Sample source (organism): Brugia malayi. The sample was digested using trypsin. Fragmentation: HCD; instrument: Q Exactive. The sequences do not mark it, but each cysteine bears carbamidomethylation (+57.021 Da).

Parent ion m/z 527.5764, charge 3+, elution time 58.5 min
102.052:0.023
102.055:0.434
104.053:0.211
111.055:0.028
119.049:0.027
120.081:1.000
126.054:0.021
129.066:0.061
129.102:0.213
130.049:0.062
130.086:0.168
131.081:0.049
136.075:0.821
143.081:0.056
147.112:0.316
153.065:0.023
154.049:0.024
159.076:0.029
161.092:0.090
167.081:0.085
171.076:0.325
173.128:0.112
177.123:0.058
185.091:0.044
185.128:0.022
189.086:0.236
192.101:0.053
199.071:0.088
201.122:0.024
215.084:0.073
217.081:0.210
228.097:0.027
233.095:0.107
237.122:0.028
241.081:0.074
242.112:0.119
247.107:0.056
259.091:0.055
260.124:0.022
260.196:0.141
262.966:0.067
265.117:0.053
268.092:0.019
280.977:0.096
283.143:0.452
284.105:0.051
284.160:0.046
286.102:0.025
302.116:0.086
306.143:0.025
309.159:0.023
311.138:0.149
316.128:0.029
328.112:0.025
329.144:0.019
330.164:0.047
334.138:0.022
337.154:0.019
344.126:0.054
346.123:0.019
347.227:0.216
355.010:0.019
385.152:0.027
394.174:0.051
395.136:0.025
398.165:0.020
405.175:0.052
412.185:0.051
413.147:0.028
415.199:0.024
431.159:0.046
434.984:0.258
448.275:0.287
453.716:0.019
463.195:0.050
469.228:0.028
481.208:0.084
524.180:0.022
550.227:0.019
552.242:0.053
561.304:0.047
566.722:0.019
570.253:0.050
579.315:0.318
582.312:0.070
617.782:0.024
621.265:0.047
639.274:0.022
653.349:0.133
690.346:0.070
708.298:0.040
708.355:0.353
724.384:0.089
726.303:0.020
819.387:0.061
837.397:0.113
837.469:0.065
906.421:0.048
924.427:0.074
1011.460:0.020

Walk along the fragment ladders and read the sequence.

At charge 3+, a precursor m/z of 527.5764 gives a neutral mass of 1579.707 Da.

The y ions, taken from the C-terminus, build up from water plus a proton (19.018):
y1 147.112: +128.094 = K
y2 260.196: +113.084 = L/I
y3 347.227: +87.031 = S
y4 448.275: +101.048 = T
y5 579.315: +131.040 = M
y6 708.355: +129.040 = E
y7 837.397: +129.042 = E
y8 924.427: +87.030 = S
y9 1011.460: +87.033 = S
From the last y ion up to MH+: 569.25 = a gap that this step does not resolve

Series: b; read from: N-terminus; start: a proton (1.007):
b2 311.138: +310.131 = maybe F + Y; order not shown
b3 412.185: +101.047 = T
b5 570.253: +158.068 = maybe A + S, or G + T; order not shown

Reading, N- to C-terminus: [gap 310.131]T[gap 158.068]SSEEMTSLK (unresolved stretches are given as masses). Leu and Ile weigh the same, so both are written L.

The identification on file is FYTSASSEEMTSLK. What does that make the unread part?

The gap of 310.131 is FY, calculated 310.132.
The gap of 158.068 is SA, calculated 158.069.
The peptide's calculated mass is 1579.708 Da.

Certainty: very high
Marked peaks:
m/z 120.08: immonium F
m/z 136.08: immonium Y
m/z 283.14: a2
m/z 102.06: immonium E
m/z 708.36: y6
m/z 171.08: int TS-18
m/z 579.32: y5
m/z 147.11: y1
m/z 448.28: y4
m/z 189.09: int TS
m/z 347.23: y3
m/z 129.10: y1-18
m/z 104.05: immonium M
m/z 217.08: int SE
m/z 130.09: y1-17
m/z 311.14: b2
m/z 260.20: y2
m/z 242.11: int TSA-18
m/z 837.40: y7
m/z 173.13: int SL-28
m/z 233.10: int MT
m/z 161.09: int TS-28
m/z 199.07: int SE-18
m/z 481.21: b4-18
m/z 924.43: y8
m/z 241.08: int EE-18
m/z 215.08: int MT-18
m/z 690.35: y6-18
m/z 819.39: y7-18
m/z 247.11: int YT-18
m/z 259.09: int EE
m/z 552.24: b5-18
m/z 265.12: int YT
m/z 394.17: b3-18
m/z 412.19: b3
m/z 570.25: b5
m/z 131.08: int SA-28
m/z 906.42: y8-18
m/z 561.30: y5-18
m/z 159.08: int SA
m/z 237.12: int YT-28
m/z 328.11: int SEE-18
m/z 201.12: int SL
m/z 260.12: int TSA
m/z 639.27: b6-18
m/z 726.30: b7-18
m/z 1011.46: y9
m/z 453.72: y8-18^2
m/z 346.12: int SEE